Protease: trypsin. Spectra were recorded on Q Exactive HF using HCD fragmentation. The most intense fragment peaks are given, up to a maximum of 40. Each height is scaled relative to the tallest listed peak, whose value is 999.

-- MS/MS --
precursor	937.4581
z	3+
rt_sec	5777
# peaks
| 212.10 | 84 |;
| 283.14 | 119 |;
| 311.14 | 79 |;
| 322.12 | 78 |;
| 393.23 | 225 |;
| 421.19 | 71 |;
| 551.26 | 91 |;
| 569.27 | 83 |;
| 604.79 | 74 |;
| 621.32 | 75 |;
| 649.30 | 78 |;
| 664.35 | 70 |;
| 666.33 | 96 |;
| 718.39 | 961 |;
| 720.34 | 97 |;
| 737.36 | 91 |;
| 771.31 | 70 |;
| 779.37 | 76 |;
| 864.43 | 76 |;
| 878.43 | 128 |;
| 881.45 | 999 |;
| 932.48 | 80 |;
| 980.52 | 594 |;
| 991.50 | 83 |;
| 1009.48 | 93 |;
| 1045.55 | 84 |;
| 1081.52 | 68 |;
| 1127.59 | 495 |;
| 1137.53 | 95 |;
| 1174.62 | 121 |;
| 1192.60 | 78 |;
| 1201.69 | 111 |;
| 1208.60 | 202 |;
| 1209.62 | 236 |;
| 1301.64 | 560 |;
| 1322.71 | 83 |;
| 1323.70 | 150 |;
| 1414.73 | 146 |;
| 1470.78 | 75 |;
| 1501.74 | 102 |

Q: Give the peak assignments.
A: 393.23 is y3 | 718.39 is y6 | 881.45 is y7 | 980.52 is y8 | 1127.59 is y9 | 1301.64 is y10 | 1414.73 is y11 | 1501.74 is y12 | 311.14 is b2 | 666.33 is b6 | 737.36 is b7 | 1009.48 is b11 | 1137.53 is b13 | 864.43 is y7-NH3 | 421.19 is b4-H2O | 649.30 is b6-NH3 | 720.34 is b7-NH3 | 283.14 is a2 | 322.12 is int(C[Propionamide]F)

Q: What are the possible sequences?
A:
  YFAGNLASGGAAGATSLC[Propionamide]FVYPLDFAR (90%)

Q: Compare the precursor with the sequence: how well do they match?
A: The calculated m/z comes out at 937.4584, for an error of -0.3 ppm.